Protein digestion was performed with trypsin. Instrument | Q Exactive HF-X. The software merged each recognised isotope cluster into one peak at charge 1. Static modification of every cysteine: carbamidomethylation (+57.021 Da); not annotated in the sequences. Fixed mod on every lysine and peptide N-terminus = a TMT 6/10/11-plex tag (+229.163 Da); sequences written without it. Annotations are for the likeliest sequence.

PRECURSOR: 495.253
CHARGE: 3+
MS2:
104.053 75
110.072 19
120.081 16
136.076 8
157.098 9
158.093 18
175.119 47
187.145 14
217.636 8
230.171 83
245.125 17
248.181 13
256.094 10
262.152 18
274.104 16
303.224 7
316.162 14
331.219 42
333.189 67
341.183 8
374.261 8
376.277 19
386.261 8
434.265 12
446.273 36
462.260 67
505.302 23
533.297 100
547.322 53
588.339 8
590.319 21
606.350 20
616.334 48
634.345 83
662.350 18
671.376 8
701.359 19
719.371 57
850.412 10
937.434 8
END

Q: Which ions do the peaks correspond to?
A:
  104.053 imm M
  158.093 y(1)-NH3
  175.119 y(1)
  230.171 cleaved tag
  245.125 y(2)-NH3
  256.094 internal GDT-H2O
  262.152 y(2)
  274.104 internal GDT
  303.224 a(1)
  316.162 y(3)-NH3
  331.219 b(1)
  333.189 y(3)
  434.265 a(2)
  446.273 y(4)
  462.260 b(2)
  505.302 a(3)
  533.297 b(3)
  547.322 y(5)
  606.350 a(4)
  616.334 b(4)-H2O
  634.345 b(4)
  662.350 y(6)
  701.359 y(7)-H2O
  719.371 y(7)
  850.412 y(8)
  937.434 b(7)

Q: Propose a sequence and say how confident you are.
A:
- TMATMGDTLASR | confident

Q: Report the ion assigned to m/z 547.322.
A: Peak m/z 547.322 -> y(5): the last 5 residues (TLASR), charge 1+.

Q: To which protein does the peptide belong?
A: Protein transport protein Sec16A (SEC16A, O15027), residues 1722 to 1733.

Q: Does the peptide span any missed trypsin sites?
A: No missed cleavages.